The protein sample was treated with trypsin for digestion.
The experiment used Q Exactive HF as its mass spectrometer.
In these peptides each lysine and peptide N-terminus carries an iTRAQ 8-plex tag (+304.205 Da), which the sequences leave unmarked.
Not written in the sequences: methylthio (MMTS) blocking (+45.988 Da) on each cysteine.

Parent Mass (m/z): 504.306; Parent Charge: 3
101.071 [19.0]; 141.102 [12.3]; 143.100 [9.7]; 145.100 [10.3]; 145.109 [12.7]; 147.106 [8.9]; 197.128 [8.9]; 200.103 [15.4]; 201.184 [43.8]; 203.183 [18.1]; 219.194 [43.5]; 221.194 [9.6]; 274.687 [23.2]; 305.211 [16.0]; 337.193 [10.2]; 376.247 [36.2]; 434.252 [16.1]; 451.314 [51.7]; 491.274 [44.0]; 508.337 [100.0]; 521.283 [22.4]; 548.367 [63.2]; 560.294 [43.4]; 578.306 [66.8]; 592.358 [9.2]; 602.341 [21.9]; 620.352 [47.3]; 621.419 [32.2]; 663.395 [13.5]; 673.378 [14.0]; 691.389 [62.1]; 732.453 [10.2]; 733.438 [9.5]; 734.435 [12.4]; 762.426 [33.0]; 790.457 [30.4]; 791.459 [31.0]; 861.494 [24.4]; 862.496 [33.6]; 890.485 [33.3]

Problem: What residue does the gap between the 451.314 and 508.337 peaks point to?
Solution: Between the peaks lies a gap of 57.023, matching glycine (G), for which the residue mass is 57.021.

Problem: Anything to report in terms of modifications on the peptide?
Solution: Yes, this peptide carries deamidation on N2.

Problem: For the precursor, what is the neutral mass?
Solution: 1509.896 Da, calculated as (m/z − 1.00728) × 3.

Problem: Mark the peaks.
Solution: {"508.337": "y2", "578.306": "b3", "691.389": "b4", "451.314": "y1", "491.274": "b2", "560.294": "b3-H2O", "376.247": "b1", "890.485": "b6", "762.426": "b5", "621.419": "y3", "101.071": "Imm-Q", "305.211": "tag ion", "200.103": "int. AQ", "673.378": "b4-H2O", "663.395": "a4", "734.435": "a5", "732.453": "y4-NH3"}

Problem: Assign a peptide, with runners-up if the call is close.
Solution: AN[Deamidated]SLAQLGK
Probability: 0.99